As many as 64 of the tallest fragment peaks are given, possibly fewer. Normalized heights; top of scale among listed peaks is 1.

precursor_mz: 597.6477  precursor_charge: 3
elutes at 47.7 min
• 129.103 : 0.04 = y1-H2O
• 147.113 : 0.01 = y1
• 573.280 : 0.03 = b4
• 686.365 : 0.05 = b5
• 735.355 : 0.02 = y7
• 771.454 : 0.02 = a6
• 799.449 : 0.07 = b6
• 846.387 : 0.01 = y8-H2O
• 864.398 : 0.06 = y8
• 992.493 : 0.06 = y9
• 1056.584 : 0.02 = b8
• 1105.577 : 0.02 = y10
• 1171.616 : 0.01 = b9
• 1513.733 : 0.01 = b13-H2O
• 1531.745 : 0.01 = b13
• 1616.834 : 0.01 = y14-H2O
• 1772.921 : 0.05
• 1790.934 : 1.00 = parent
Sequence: RTWEILKEDESGSLK (99%)
Modifications: none; Elemental formula: C78H127N21O27; Monoisotopic mass: 1789.9210 Da; Precursor neutral mass: 1789.921 Da; Order taken from the database: R1-E4, E10-S13

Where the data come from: Sample species: Homo sapiens. The sample: strain: ECN90 beta-cell line; material: pancreatic beta cells; treatment: interferon-alpha; fraction: odd HPLC fractions pool. The analysis was done without digesting the sample with a protease. Instrument = Q Exactive HF.